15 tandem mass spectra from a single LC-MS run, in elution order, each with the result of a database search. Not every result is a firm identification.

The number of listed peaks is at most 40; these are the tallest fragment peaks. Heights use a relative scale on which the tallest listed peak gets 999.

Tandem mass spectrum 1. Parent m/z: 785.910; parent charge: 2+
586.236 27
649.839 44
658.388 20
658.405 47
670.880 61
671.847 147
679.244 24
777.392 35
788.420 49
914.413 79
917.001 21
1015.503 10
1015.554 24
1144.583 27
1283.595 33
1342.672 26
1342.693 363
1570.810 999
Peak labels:
586.236: internal-PTEEE
658.405: y5
671.847: y11++
777.392: p-NH3++
1015.554: y8
1144.583: y9
1283.595: b11
1342.693: y11
1570.810: p
Proposed peptide: VEPTEEEVKNQIR
How sure: 90%
Matched intensity: 84%
Cleavages seen: 5 of 12
From protein: Translation initiation factor IF-2 (infB, A5FJF9)
Location: 320-332
Organism: Flavobacterium johnsoniae
Order not shown by the fragments: V1-E2, P3-T4, E6-V8, K9-Q11, I12-R13

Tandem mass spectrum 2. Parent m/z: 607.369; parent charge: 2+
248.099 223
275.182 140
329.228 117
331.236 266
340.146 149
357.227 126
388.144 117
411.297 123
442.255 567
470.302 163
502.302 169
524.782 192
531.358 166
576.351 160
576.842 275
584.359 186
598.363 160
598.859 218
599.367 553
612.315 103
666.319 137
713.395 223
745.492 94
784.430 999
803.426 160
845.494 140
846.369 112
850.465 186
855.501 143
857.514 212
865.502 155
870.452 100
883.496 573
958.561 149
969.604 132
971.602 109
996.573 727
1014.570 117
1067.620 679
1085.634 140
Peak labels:
329.228: a3
331.236: y3
357.227: b3
442.255: b8++
470.302: b4
584.359: b5
598.363: p-H2O++
598.859: p-NH3++
713.395: b6
784.430: b7
855.501: a8
857.514: y8
865.502: b8-H2O
883.496: b8
996.573: b9
1067.620: b10
Proposed peptide: RTVLNEAVLAK
How sure: 99%
Matched intensity: 58%
Cleavages seen: 8 of 10
Order not shown by the fragments: R1-V3

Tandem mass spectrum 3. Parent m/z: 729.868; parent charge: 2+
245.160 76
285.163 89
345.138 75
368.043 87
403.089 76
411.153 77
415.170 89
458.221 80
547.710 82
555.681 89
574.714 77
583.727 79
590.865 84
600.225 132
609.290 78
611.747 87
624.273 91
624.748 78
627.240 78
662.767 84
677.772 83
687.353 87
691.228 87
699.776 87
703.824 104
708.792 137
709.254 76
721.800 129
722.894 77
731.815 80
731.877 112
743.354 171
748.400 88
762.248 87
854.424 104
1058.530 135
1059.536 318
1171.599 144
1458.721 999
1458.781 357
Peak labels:
458.221: b5
854.424: y8
1058.530: y10
1171.599: y11
1458.721: p
Proposed peptide: ASEIGFISGEHPSK
How sure: 90%
Matched intensity: 28%
Cleavages seen: 4 of 13
From protein: Hydrogenase expression/formation protein HypE (Fjoh_3902, A5FD00)
Location: 298-311
Organism: Flavobacterium johnsoniae
Order not shown by the fragments: A1-E3, I7-K14

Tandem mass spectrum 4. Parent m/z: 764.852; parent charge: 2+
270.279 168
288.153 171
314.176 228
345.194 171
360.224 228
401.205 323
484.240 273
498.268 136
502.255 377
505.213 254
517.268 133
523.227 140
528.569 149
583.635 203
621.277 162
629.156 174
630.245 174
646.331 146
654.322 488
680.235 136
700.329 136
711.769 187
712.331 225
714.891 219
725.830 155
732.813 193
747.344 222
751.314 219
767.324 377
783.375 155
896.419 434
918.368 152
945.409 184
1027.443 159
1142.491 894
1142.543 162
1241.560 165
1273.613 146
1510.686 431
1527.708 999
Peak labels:
288.153: b3
314.176: internal-VVD
401.205: internal-SVVD
484.240: b5-H2O
502.255: b5
621.277: y12++
747.344: b7
896.419: y9
1027.443: y10
1142.491: y11
1241.560: y12
Proposed peptide: TSVVDMNEGTSGGFK
How sure: 90%
Matched intensity: 34%
Cleavages seen: 5 of 14
From protein: Peptide chain release factor 1 (prfA, A5FHI8)
Location: 145-159
Organism: Flavobacterium johnsoniae
Order not shown by the fragments: T1-V3, E8-K15

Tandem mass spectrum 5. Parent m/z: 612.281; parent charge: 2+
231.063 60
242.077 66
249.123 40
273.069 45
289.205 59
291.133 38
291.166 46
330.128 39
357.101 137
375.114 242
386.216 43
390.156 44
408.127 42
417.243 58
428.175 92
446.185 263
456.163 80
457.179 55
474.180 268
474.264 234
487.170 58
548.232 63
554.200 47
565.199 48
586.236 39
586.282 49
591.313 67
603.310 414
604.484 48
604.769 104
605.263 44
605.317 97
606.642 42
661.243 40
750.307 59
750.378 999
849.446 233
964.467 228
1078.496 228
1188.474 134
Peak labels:
231.063: internal-DD
242.077: b3-H2O
330.128: internal-DDV
357.101: b4-H2O
375.114: b4
417.243: y3
446.185: a5
474.180: b5
474.264: y4
586.282: y5-NH3
603.310: y5
750.307: b7
750.378: y6
849.446: y7
964.467: y8
Proposed peptide: GSDDVFEGEIR
How sure: 99%
Matched intensity: 67%
Cleavages seen: 6 of 10
From protein: GTPase Der (der, A5FIR0)
Location: 64-74
Organism: Flavobacterium johnsoniae
Order not shown by the fragments: G1-D3, E9-R11

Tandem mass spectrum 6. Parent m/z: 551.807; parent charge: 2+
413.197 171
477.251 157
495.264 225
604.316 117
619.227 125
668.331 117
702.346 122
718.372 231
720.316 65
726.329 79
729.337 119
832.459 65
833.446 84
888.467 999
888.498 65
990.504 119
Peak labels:
495.264: y9++
604.316: y5
718.372: y6
888.467: y8
Proposed peptide: LTGINNAMLR
How sure: 90%
Matched intensity: 55%
Cleavages seen: 4 of 9
Order not shown by the fragments: G3-I4, N6-R10

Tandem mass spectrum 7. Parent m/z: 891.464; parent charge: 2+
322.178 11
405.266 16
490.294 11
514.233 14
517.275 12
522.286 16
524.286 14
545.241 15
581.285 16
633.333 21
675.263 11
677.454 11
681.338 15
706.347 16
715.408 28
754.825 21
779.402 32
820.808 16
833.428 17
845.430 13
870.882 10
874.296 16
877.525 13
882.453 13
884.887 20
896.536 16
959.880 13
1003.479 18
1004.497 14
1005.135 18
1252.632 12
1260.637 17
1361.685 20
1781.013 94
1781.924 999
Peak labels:
322.178: b3
522.286: b5
633.333: b6-H2O
681.338: y12++
779.402: y14++
845.430: y7
882.453: p-H2O++
1003.479: y9
1260.637: y11
1361.685: y12
1781.924: p
Proposed peptide: (pyro)-QIPVTEKGTETPEIEK
How sure: 90%
Matched intensity: 73%
Cleavages seen: 6 of 15
From protein: 5'-nucleotidase, C-terminal domain (SAMN05444388_104104, A0A1M5MA65)
Location: 40-55
Organism: Flavobacterium johnsoniae
Order not shown by the fragments: Q1-I2, E6-K7, G8-T9, E10-K16

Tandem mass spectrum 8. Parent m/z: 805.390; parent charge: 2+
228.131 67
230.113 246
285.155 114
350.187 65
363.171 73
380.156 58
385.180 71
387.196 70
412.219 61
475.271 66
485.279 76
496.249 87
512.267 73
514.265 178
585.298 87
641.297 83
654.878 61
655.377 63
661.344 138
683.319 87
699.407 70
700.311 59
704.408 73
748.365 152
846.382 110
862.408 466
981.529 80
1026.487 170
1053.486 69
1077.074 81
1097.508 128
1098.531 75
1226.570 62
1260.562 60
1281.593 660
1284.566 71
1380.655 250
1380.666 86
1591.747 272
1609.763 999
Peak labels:
230.113: b2
285.155: internal-QVG
496.249: b5-H2O
514.265: b5
585.298: b6
641.297: y11++
661.344: y5
748.365: b7
862.408: b8
1281.593: y11
1380.655: y12
1609.763: p
Proposed peptide: TQVGQAYNSFYGFK
How sure: 99%
Matched intensity: 59%
Cleavages seen: 7 of 13
From protein: TonB-linked outer membrane protein, SusC/RagA family (SAMN05444388_101374, A0A1M5GE35)
Location: 816-829
Organism: Flavobacterium johnsoniae
Order not shown by the fragments: T1-Q2, G4-Q5, F10-K14

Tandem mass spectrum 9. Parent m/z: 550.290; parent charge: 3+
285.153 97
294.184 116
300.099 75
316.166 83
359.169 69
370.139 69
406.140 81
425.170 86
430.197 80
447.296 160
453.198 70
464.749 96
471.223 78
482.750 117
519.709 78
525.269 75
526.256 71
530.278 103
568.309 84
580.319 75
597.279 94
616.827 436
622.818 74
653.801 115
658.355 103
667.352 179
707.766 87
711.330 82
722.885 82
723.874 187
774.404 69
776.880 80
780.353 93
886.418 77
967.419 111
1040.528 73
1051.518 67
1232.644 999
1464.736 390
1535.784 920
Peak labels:
294.184: y2
316.166: b3
568.309: y10++
616.827: y11++
658.355: y12-H2O++
667.352: y12++
723.874: y13-H2O++
886.418: b8
1232.644: y11
1464.736: y13
1535.784: y14
Proposed peptide: IAMTPEDKVLAADFK
How sure: 99%
Matched intensity: 59%
Cleavages seen: 7 of 14
From protein: Septal ring factor EnvC, activator of murein hydrolases AmiA and AmiB (SAMN05444388_101879, A0A1M5HIX9)
Location: 270-284
Organism: Flavobacterium johnsoniae
Order not shown by the fragments: E6-K8, V9-D13, F14-K15

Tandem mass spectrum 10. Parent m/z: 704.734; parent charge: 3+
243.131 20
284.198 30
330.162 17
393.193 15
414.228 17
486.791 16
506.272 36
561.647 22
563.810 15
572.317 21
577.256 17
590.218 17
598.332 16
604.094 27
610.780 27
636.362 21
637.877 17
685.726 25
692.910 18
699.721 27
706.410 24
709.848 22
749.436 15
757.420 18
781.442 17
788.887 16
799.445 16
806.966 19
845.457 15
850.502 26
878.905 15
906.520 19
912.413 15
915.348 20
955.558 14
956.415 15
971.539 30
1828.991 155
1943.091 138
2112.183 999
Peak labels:
284.198: b3
393.193: y3
414.228: y7-NH3++
486.791: y8++
506.272: y4
563.810: y10-NH3++
572.317: y10++
636.362: y11++
685.726: y18+++
692.910: y12++
757.420: y13++
806.966: y14++
955.558: y8-NH3
971.539: y17++
1828.991: y16
2112.183: p
Proposed peptide: GIIESVELKGNKPQIIMSR
How sure: 99%
Matched intensity: 71%
Cleavages seen: 11 of 18
From protein: Transcription termination/antitermination protein NusA (nusA, A0A1M5G7I2)
Location: 184-202
Organism: Flavobacterium johnsoniae
Order not shown by the fragments: E4-S5, G10-N11, K12-I15, M17-R19

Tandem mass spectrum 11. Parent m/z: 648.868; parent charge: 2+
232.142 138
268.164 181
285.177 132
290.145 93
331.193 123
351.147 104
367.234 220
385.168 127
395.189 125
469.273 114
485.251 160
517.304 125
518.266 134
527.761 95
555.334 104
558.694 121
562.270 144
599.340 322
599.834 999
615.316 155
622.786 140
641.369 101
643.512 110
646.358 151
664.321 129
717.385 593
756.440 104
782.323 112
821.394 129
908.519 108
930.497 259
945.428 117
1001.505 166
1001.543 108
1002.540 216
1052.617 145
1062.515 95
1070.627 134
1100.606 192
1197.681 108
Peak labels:
232.142: y2
367.234: b4
517.304: y5
599.340: y12++
646.358: y6
717.385: y7
930.497: y9
1001.543: y10
1100.606: y11
1197.681: y12
Proposed peptide: VPVANVAEALTGR
How sure: 99%
Matched intensity: 32%
Cleavages seen: 8 of 12
From protein: TonB-linked outer membrane protein, SusC/RagA family (SAMN05444388_103166, A0A1M5KPX7)
Location: 143-155
Organism: Flavobacterium johnsoniae
Order not shown by the fragments: N5-V6, A9-T11, G12-R13

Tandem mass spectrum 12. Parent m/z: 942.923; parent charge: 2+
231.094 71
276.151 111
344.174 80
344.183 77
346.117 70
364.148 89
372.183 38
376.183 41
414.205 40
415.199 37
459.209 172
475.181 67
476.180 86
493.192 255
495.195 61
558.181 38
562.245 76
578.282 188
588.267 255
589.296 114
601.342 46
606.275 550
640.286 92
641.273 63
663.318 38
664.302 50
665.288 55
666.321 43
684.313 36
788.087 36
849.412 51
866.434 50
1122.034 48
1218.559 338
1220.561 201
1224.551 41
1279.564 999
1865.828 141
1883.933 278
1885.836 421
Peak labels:
276.151: y2
344.183: internal-TEL
364.148: b3
459.209: internal-DTEL
475.181: b4-H2O
493.192: b4
578.282: a5
588.267: b5-H2O
606.275: b5
640.286: y10++
664.302: y5
1279.564: y10
Proposed peptide: FDTELPQDFQDC(cam)IEK
How sure: 45%
Alternatives: FDTELPQDFQDC(cam)LEK - 45%
Leucine and isoleucine cannot be told apart here.

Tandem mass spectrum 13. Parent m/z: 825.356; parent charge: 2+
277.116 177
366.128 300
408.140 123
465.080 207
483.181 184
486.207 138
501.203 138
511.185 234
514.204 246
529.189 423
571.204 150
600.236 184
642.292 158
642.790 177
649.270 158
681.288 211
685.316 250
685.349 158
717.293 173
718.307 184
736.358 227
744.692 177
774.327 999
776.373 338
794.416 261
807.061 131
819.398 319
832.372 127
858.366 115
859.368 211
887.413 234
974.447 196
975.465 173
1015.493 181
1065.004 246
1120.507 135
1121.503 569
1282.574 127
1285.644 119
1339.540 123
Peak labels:
366.128: b3
408.140: internal-YDE
511.185: b4-H2O
529.189: b4
571.204: internal-YYDE
642.790: y10++
774.327: y6
858.366: b7-H2O
887.413: y7
974.447: y8
1121.503: y9
Proposed peptide: SDYYFSLGYYDEK
How sure: 90%
Matched intensity: 39%
Cleavages seen: 5 of 12
Order not shown by the fragments: S1-Y3, G8-K13

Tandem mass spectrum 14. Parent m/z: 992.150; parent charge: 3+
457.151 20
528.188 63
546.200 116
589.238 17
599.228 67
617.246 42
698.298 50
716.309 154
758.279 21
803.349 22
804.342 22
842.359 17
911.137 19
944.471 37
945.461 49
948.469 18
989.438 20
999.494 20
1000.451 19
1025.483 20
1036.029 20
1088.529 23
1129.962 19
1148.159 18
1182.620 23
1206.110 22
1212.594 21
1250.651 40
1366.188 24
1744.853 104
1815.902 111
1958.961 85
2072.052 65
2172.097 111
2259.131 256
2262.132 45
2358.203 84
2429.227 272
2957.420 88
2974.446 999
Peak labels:
457.151: b4-H2O
528.188: b5-H2O
546.200: b5
599.228: b6-H2O
617.246: b6
698.298: b7-H2O
716.309: b7
803.349: b8
1036.029: y19++
1088.529: b11
1206.110: y23-H2O++
1212.594: b13-H2O
1250.651: y24++
1744.853: y15
1815.902: y16
2172.097: y20
2259.131: y21
2358.203: y22
2429.227: y23
2974.446: p
Proposed peptide: EDETAAVSTIAAAAPHYLESWGDVEITK
How sure: 90%
Matched intensity: 80%
Cleavages seen: 9 of 27
From protein: 4Fe-4S ferredoxin, iron-sulfur binding domain protein (Fjoh_1635, A5FJF2)
Location: 438-465
Organism: Flavobacterium johnsoniae
Order not shown by the fragments: E1-T4, I10-A11, A14-K28

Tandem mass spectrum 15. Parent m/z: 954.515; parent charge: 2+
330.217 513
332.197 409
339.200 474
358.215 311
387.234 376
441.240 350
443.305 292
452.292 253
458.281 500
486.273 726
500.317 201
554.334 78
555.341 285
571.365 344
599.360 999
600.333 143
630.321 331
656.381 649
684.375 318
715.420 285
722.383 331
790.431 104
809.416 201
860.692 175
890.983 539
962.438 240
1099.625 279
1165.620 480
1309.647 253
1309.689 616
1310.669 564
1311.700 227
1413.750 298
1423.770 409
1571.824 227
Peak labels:
339.200: b4
358.215: internal-PLF
486.273: b5
571.365: a6
599.360: b6
656.381: b7
722.383: y6
809.416: y7
1099.625: b12
1165.620: y11
1309.689: y13
1413.750: b15
Proposed peptide: AGPLFIGSGSLVSNLFSNK
How sure: 90%
Matched intensity: 45%
Cleavages seen: 8 of 18
From protein: DUF5723 domain-containing protein (SAMN05444388_10549, A0A1M5NL36)
Location: 406-424
Organism: Flavobacterium johnsoniae
Order not shown by the fragments: A1-L4, G9-V12, N14-L15, F16-K19

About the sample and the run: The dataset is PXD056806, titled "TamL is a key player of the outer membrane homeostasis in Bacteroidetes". The sample analysed here came from Flavobacterium johnsoniae. Conditions of this sample: medium: CYE medium. Digestion protease: trypsin. These spectra were measured on timsTOF Pro.